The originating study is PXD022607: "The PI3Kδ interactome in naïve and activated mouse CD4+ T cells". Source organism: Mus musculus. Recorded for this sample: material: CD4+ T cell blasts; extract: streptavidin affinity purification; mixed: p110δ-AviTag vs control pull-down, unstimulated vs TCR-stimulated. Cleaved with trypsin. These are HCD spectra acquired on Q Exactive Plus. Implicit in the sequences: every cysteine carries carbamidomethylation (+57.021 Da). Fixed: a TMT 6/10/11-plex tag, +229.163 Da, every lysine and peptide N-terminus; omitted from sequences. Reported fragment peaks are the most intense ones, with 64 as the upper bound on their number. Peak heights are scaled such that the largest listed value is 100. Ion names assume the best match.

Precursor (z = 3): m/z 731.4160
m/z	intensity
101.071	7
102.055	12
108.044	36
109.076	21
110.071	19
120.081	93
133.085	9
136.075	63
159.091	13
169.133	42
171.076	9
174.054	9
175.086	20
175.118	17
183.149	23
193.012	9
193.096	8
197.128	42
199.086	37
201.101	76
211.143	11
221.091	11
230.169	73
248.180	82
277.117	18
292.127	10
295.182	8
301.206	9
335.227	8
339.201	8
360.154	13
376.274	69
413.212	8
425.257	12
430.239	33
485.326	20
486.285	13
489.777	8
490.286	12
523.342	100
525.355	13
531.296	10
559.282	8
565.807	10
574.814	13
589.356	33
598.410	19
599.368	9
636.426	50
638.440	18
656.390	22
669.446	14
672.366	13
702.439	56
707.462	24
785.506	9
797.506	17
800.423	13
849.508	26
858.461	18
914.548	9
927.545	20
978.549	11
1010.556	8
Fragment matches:
ion	m/z
y2	523.342
immonium F	120.081
cleaved tag	230.169
y1	376.274
immonium Y	136.075
b4	702.439
y3	636.426
b3	589.356
b5	849.508
y4	707.462
y6	927.545
b4-64	638.440
b3-64	525.355
y10^2	672.366
b2	490.286
immonium E	102.055
b6	978.549
int. GYA	292.127
b6-64	914.548
b5-64	785.506
Rank 1: M[Oxidation]LVLFETSVGYAIFK
Conf.: high, 99%
Modifications: oxidation on M1
Formula: C99[13C]8H168N18[15N]2O26S
Error: -4.9 ppm
Matched intensity: 47%
Bond coverage: 10 of 14
From protein: Nucleolar protein 58 (Nop58, Q6DFW4)
Protein positions: 1-15
Species: Mus musculus
Observed mass: 2191.226 Da